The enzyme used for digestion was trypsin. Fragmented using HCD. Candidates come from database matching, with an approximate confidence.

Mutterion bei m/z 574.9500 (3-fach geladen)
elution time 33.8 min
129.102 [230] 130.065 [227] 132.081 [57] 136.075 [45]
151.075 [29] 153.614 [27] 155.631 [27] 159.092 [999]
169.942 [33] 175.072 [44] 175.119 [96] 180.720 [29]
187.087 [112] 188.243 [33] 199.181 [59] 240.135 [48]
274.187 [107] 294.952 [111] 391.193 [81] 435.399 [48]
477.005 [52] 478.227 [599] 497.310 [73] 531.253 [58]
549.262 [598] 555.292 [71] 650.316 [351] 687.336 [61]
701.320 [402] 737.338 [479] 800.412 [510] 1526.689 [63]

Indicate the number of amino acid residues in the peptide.
Residues: 16.

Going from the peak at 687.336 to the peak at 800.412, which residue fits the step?
Peak-to-peak difference 113.076; matches leucine or isoleucine (L/I), residue mass 113.084.

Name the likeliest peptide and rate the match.
SSEKPTGLWSTASSQ[Deamidated]R
Reliability: 99%

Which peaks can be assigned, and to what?
| m/z | ion |
|---|---|
| 175.119 | y1 |
| 391.193 | y3 |
| 478.227 | y4 |
| 549.262 | y5 |
| 650.316 | y6 |
| 737.338 | y7 |
| 175.072 | b2 |
| 687.336 | b7 |
| 800.412 | b8 |
| 531.253 | y5-H2O |
| 555.292 | PTGLW internal |
| 159.092 | immonium W |

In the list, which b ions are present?
b2, b7 and b8.

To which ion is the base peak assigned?
m/z 159.092, ion immonium W, the immonium ion of tryptophan.

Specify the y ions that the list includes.
y1, y3, y4, y5, y6 and y7.